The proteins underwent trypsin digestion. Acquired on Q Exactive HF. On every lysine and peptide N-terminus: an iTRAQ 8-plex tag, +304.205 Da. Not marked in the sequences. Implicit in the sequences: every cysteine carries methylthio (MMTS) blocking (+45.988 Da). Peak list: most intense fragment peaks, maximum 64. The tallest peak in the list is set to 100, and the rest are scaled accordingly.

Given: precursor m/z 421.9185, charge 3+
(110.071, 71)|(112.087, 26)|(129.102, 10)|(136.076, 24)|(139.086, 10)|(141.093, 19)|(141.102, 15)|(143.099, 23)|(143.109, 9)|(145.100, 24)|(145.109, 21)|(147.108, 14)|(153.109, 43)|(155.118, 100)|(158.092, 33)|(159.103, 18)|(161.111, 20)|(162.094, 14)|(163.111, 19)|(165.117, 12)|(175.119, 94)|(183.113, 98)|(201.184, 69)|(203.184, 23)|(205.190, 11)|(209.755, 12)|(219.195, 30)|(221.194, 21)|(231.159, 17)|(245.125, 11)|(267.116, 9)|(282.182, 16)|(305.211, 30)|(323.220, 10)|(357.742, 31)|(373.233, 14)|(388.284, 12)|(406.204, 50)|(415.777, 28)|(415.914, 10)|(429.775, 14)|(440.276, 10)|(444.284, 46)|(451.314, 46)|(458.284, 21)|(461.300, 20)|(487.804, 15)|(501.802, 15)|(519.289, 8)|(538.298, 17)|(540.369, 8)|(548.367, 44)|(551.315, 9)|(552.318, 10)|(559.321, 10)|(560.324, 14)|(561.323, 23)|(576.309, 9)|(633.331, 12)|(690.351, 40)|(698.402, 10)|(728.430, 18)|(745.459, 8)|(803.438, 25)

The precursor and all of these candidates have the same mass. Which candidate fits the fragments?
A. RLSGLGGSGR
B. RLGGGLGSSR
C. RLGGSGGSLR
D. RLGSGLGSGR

The answer is B, RLGGGLGSSR.

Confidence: almost certain, 99%
Labelled peaks: immonium R-NH3 at 112.087, y1-NH3 at 158.092, y1 at 175.119, b1^2 at 231.159, y2-NH3 at 245.125, tag ion at 305.211, b5^2 at 373.233, y4 at 406.204, parent-H2O^3 at 415.914, b6^2 at 429.775, b7^2 at 458.284, b8^2 at 501.802, y5 at 519.289, y6 at 576.309, y7 at 633.331, y8 at 690.351, b5-NH3 at 728.430, b5 at 745.459, y9 at 803.438